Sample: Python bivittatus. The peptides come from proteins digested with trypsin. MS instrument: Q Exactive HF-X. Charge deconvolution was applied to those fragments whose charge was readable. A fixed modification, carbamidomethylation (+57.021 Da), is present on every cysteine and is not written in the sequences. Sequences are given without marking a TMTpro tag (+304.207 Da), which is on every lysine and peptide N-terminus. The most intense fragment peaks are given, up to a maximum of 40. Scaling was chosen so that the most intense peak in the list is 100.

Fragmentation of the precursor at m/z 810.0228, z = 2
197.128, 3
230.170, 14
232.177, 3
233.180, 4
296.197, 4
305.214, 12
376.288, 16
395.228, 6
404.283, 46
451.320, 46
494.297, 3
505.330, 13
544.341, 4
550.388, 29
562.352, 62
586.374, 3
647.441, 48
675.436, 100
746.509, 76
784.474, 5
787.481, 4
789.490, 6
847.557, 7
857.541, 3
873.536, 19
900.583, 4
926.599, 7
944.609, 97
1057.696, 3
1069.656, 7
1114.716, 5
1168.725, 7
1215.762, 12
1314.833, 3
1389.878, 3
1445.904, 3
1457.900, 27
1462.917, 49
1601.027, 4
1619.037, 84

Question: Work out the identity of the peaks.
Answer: y(1)+ +K (451.320), y(2)+ +V (550.388), y(4)+ +PV (746.509), y(5)+ +T (847.557), y(6)+ +P (944.609), y(7)+ +I (1057.696), y(8)+ +G (1114.716), y(9)+ +T (1215.762), b(1)+ +V (404.283), b(2)+ +T (505.330), b(3)+ +G (562.352), b(4)+ +I (675.436), b(6)+ +PT (873.536), b(8)+ +PV (1069.656), b(9)+ +V (1168.725), y(6)-H2O+ (926.599), b(3)-H2O+ (544.341), a(1)+ (376.288), a(4)+ (647.441), p+ (1619.037), int PV (197.128), int PVV (296.197), int PTPV (395.228), int PTPVV (494.297), intact tag (305.214)

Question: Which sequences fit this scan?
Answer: VTGIPTPVVK (0.99)

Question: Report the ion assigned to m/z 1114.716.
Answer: m/z 1114.716 = y(8)+; the last 8 residues (GIPTPVVK), charge 1+.

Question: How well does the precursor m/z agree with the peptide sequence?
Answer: Taking 810.0230 as the calculated m/z, the error equals -0.3 ppm.

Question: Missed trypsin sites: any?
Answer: Count: 0.

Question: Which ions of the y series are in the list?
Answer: y1, y2, y4, y5, y6, y7, y8 and y9.